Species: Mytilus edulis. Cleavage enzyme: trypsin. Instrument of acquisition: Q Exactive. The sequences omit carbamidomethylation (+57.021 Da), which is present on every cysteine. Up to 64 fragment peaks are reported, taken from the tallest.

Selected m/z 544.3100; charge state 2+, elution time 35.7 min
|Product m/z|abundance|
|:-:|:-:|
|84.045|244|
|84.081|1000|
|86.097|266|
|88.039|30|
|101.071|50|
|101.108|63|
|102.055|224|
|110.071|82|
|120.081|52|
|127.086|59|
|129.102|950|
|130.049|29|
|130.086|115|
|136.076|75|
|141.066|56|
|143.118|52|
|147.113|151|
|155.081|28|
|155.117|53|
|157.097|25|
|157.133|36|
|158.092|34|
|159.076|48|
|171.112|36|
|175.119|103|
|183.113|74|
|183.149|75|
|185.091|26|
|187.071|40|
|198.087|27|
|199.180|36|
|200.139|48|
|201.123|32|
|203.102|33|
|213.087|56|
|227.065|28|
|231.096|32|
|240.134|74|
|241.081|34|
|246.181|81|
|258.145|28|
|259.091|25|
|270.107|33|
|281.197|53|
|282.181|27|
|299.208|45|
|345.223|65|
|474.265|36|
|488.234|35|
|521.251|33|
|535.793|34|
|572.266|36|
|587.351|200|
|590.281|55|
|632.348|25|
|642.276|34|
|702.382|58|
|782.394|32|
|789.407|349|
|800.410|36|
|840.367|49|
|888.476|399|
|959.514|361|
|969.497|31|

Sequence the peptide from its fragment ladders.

The precursor m/z of 544.3100 at charge 2+ translates to a neutral mass of 1086.605 Da.

y ions in order from the C-terminus, measured from water plus a proton (19.018):
y1 175.119: +156.101 = R
y3 345.223: +170.104 = possibly A + V, or G + L/I (order not shown)
y4 474.265: +129.042 = E
y5 587.351: +113.086 = L/I
y6 702.382: +115.031 = D
y7 789.407: +87.025 = S
y8 888.476: +99.069 = V
y9 959.514: +71.038 = A
From the last y ion up to MH+: 128.10 = K

Starting from a proton (1.007), the b series reads from the N-terminus:
b2 200.139: +199.132 = possibly A + K (order not shown)
b3 299.208: +99.069 = V

Result: KAVSDLE[gap 170.104]R, incomplete where a mass is shown. L stands for leucine or isoleucine, which have the same mass.

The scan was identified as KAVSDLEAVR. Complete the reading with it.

- AV: calculated 170.106, observed 170.104
Total: 1086.603 Da calculated, 1086.605 Da from the precursor.

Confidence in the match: very strong, 99%
Assigned peaks: 84.081 = imm K-NH3 | 888.476 = y8 | 959.514 = y9 | 789.407 = y7 | 86.097 = imm L/I | 84.045 = imm E-H2O | 102.055 = imm E | 587.351 = y5 | 175.119 = y1 | 240.134 = AVS-H2O internal | 183.113 = b2-NH3 | 345.223 = y3 | 101.108 = a1 | 702.382 = y6 | 281.197 = b3-H2O | 200.139 = b2 | 299.208 = b3 | 474.265 = y4 | 158.092 = y1-NH3 | 535.793 = prec-NH3²⁺ | 88.039 = imm D | 258.145 = AVS internal | 282.181 = b3-NH3